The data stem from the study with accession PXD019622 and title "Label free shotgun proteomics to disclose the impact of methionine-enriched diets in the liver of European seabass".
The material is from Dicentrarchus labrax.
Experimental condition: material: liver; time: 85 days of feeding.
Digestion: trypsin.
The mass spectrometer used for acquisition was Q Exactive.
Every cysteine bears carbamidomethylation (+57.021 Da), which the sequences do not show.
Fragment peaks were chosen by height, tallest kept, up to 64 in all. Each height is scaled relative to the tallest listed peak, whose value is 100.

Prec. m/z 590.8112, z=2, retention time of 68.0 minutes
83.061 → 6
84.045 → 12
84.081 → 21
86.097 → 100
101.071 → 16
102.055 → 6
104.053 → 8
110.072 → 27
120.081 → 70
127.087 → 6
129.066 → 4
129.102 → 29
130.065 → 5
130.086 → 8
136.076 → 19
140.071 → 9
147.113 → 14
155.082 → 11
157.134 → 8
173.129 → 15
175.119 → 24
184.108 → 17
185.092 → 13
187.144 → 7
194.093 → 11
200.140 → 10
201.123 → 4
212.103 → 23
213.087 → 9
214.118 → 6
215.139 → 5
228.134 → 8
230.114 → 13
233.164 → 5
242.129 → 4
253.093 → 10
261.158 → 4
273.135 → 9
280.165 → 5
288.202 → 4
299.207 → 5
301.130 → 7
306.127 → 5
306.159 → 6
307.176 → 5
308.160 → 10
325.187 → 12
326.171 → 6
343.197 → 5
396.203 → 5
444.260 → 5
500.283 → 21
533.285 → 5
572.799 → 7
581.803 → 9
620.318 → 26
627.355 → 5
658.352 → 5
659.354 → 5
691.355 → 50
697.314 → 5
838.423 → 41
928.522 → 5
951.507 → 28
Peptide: QTLFASQVMR 0.99
Elemental formula: C51H85N15O15S
Theoretical neutral mass: 1179.6070 Da
Error: +0.7 ppm
Explained intensity: 58%
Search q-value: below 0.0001
Observed mass: 1179.608 Da
Interpreted peaks:
84.05	imm(Q-NH3)
86.10	imm(L/I)
101.07	a1
104.05	imm(M)
120.08	imm(F)
175.12	y1
187.14	internal TL-CO
200.14	internal QV-CO
212.10	b2-H2O
213.09	b2-NH3
215.14	internal TL
228.13	internal QV
230.11	b2
233.16	internal LF-CO
261.16	internal LF
306.16	y2
325.19	b3-H2O
326.17	b3-NH3
343.20	b3
533.29	y4
581.80	precursor-H2O 2+
620.32	y5
691.36	y6
838.42	y7
951.51	y8